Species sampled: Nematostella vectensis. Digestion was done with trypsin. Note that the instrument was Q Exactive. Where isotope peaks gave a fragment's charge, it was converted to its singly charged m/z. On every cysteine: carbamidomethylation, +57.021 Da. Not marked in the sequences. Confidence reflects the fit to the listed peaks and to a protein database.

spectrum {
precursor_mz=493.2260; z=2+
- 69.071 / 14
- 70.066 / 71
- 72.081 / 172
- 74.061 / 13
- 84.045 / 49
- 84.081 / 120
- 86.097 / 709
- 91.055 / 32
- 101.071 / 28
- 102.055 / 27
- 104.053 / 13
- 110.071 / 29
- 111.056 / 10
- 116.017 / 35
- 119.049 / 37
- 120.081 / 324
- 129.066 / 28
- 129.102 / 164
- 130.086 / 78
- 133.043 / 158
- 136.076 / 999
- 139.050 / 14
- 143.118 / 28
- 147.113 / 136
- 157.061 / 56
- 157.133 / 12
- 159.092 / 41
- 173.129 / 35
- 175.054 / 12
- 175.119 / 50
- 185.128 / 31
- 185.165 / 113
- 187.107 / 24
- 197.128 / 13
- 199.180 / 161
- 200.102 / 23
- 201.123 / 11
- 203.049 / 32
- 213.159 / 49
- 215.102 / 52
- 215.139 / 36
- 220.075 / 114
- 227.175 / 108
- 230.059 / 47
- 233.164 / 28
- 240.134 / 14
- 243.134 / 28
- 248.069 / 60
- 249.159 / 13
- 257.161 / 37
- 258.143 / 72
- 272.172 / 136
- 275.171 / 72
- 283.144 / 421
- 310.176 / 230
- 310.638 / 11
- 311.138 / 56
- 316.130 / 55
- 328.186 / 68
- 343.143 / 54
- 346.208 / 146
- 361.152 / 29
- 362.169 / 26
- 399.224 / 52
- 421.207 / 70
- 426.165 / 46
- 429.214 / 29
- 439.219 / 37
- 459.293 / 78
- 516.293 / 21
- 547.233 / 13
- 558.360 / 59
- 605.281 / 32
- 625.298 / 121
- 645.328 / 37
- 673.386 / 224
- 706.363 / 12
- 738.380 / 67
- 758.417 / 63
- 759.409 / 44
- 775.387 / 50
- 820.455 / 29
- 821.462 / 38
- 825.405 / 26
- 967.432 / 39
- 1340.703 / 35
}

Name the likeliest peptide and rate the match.
- CSIWEYK (99%)

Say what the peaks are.
136.08 (Imm-Y), 86.10 (Imm-L/I), 310.18 (y(2)), 129.10 (y(1)-H2O), 133.04 (a(1)), 147.11 (y(1)), 625.30 (y(4)), 84.08 (Imm-K-NH3), 220.08 (a(2)), 130.09 (y(1)-NH3), 421.21 (y(3)-H2O), 738.38 (y(5)), 248.07 (b(2)), 316.13 (int(WE)), 343.14 (b(3)-H2O), 84.05 (Imm-E-H2O), 230.06 (b(2)-H2O), 159.09 (Imm-W), 439.22 (y(3)), 173.13 (int(SI-CO)), 361.15 (b(3)), 429.21 (int(IWE)), 102.06 (Imm-E), 825.41 (y(6)), 547.23 (b(4)), 201.12 (int(SI))

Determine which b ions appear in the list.
b2, b3 and b4.